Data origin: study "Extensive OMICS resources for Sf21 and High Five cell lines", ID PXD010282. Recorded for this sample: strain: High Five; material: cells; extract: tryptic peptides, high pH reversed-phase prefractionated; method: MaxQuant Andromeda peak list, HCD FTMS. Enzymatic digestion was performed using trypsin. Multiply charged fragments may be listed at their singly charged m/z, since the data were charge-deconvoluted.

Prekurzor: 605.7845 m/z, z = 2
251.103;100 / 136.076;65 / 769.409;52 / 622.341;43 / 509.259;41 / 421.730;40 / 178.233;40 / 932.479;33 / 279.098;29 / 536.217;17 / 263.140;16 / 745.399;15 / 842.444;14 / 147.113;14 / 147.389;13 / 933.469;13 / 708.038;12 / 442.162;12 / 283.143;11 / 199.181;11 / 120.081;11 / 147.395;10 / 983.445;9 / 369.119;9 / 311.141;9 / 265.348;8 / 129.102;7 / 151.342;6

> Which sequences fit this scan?
  DYYFISTSSK (prob. 0.99)

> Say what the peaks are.
y1 147.113, y5 509.259, y6 622.341, y7 769.409, y8 932.479, b2 279.098, b3 442.162, y1-H2O 129.102, a2 251.103, int. YF-CO 283.143, int. YF 311.141, immonium F 120.081, immonium Y 136.076